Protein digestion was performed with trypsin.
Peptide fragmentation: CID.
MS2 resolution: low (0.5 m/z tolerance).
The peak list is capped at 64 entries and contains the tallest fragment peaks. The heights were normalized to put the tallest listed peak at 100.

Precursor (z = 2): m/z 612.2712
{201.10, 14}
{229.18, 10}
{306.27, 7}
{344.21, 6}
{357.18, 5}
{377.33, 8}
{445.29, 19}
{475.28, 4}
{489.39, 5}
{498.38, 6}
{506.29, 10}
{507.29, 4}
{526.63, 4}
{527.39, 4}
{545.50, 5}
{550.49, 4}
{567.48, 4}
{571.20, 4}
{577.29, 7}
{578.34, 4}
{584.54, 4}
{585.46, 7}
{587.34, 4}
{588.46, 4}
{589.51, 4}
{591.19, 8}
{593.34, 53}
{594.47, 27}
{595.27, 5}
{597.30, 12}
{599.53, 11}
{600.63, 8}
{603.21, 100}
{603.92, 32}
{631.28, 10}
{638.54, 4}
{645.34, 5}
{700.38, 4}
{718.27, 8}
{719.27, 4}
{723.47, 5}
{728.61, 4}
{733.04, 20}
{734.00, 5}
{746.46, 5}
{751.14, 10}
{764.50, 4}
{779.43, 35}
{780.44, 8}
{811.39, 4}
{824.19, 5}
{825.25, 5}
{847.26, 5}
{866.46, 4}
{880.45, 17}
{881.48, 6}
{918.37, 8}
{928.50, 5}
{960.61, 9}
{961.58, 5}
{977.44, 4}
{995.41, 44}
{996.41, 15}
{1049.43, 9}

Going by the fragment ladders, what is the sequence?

The precursor ion at m/z 612.2712 carries charge 2+, so its neutral mass is 1222.528 Da.

y fragments, read from the C-terminus, starting with one water and one proton (19.018):
y2 306.27: +287.25 = possibly M + R, or T + W
y3 377.33: +71.06 = A
y4 506.29: +128.96 = E
y5 593.34: +87.05 = S
y6 779.43: +186.09 = W
y7 880.45: +101.02 = T
y8 995.41: +114.96 = D
Going from the last y ion to the whole peptide (MH+): 228.13 = possibly D + L/I, or E + V, or M + P, or N + N

b ladder, read from the N-terminal end, beginning with a proton (1.007):
b2 229.18: +228.17 = possibly D + L/I, or E + V, or M + P, or N + N
b3 344.21: +115.03 = D
b4 445.29: +101.08 = T
b5 631.28: +185.99 = W
b6 718.27: +86.99 = S
b7 847.26: +128.99 = E
b8 918.37: +71.11 = A
b9 1049.43: +131.06 = M
Subtracting water and the last b ion from MH+: 156.09 = R

Putting the steps together: [228.17 Da]DTWSEAMR. This is not a full sequence.

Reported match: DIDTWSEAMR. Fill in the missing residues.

DI accounts for the 228.17 gap (calc. 228.111).
Its calculated mass is 1222.529 Da, and the precursor gives 1222.528.

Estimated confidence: 99%
Peak labels:
306.27,y2
377.33,y3
506.29,y4
593.34,y5
779.43,y6
880.45,y7
995.41,y8
498.38,y8^2
229.18,b2
344.21,b3
445.29,b4
631.28,b5
718.27,b6
847.26,b7
918.37,b8
1049.43,b9
977.44,y8-H2O
700.38,b6-H2O
201.10,a2
603.21,precursor-H2O^2
507.29,y4 M+1
594.47,y5 M+1
719.27,b6 M+1
780.44,y6 M+1
881.48,y7 M+1
996.41,y8 M+1